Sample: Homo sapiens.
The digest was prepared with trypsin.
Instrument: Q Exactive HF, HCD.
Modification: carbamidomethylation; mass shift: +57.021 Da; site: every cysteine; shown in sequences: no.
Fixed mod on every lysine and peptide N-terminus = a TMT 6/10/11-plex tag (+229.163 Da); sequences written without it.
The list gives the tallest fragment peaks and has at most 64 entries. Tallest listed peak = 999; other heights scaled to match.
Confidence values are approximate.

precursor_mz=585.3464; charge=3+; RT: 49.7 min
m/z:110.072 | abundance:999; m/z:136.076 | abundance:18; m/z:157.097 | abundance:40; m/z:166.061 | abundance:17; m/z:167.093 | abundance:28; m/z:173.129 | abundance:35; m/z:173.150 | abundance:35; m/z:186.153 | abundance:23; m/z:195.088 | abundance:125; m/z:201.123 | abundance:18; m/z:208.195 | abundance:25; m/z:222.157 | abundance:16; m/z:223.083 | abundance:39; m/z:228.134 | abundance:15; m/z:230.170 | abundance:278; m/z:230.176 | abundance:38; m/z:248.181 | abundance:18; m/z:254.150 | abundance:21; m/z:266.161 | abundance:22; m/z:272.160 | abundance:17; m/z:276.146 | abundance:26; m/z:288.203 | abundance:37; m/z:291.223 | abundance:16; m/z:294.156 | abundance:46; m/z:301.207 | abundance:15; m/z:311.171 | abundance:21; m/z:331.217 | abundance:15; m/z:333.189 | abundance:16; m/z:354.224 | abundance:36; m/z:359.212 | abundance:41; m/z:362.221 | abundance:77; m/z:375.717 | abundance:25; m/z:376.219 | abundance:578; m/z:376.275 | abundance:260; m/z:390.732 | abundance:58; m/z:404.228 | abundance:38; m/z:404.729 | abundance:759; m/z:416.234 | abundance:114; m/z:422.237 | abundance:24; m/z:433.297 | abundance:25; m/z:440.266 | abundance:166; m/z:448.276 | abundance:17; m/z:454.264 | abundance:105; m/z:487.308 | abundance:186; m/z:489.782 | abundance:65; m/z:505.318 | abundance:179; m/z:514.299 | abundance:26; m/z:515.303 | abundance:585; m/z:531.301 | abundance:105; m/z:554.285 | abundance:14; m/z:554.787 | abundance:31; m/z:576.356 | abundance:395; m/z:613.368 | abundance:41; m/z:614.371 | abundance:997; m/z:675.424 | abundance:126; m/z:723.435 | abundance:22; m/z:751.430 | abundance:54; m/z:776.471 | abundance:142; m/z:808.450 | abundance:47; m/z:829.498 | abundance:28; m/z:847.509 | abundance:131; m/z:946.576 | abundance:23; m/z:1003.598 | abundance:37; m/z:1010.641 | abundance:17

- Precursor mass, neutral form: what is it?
  The expression (m/z − 1.00728) × 3 evaluates to 1753.017 Da.

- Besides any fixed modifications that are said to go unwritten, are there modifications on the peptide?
  No modifications to list.

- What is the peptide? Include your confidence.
  EGVVHGVATVAEK
P(correct): 99%

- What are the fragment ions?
  imm(H) (110.07); int. GV (157.10); int. HG-CO (167.09); int. TV-CO (173.13); int. HG (195.09); int. TV (201.12); int. GVA (228.13); tag ion (230.17); int. VAT-H2O (254.15); int. VAT (272.16); int. VHG (294.16); a1 (331.22); b1 (359.21); b5++ (376.22); y1 (376.28); b6++ (404.73); b2 (416.23); b7++ (454.26); a3 (487.31); b8++ (489.78); y2 (505.32); b3 (515.30); b9-H2O++ (531.30); y3 (576.36); b4 (614.37); y4 (675.42); a5 (723.44); b5 (751.43); y5 (776.47); b6 (808.45); y6-H2O (829.50); y6 (847.51); y7 (946.58); y8 (1003.60)

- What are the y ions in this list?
  y1, y2, y3, y4, y5, y6, y7 and y8.

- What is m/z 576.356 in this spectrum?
  That's y3 at m/z 576.356, in other words the last 3 residues (AEK), charge 1+.